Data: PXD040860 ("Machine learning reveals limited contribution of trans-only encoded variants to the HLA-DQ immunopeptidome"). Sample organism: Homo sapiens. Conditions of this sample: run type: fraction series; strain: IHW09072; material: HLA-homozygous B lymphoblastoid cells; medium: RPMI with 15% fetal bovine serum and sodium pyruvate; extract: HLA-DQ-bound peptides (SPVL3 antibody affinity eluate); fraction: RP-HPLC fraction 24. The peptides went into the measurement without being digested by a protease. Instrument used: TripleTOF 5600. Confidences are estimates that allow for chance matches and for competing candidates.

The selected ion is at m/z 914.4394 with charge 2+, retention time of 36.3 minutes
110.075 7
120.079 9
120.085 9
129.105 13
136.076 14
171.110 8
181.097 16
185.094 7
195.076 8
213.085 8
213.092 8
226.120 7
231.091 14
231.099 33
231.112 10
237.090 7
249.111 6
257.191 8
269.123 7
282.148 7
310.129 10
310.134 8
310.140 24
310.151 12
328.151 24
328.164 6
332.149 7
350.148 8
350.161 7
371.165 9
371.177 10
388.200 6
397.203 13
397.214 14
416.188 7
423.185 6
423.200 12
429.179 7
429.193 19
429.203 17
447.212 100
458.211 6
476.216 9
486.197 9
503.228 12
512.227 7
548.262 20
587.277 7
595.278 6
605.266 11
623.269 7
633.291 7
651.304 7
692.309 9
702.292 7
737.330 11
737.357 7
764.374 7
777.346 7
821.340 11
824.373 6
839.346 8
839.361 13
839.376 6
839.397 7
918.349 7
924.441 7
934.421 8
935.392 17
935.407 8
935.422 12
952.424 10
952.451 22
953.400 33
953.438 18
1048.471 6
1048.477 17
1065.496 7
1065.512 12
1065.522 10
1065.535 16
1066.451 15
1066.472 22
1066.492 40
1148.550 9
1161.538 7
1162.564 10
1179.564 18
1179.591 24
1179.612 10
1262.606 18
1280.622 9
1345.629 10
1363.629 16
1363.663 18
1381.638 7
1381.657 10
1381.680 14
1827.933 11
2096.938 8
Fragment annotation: y2 249.111, y3 350.161, y4 447.212, y5 548.262, b3 269.123, b4 416.188, b5 503.228, b7 737.330, b8 824.373, b9 953.400, b10 1066.492, b11 1179.564, b12 1280.622, b13 1381.657, y2-H2O 231.099, y3-H2O 332.149, y4-H2O 429.193, b2-NH3 195.076, b5-NH3 486.197, b9-H2O 935.392, b10-H2O 1048.471, b11-H2O 1161.538, b11-NH3 1162.564, b12-H2O 1262.606, b13-H2O 1363.663, a4 388.200, int(PTE-H2O) 310.140, int(PTE) 328.151, int(TPTE) 429.203, int(PGFSS) 476.216, immonium F 120.079
First choice: NPGFSSFSEIITTPTET
Chance of being right: 99%
Modifications: none; Chemical formula: C81H122N18O30; Calculated monoisotopic mass: 1826.8574 Da; Backbone bonds with an ion: 12 of 16; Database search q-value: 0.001; Source protein: Adhesion G protein-coupled receptor E5 (ADGRE5, P48960); Species: Homo sapiens; Observed mass: 1826.864 Da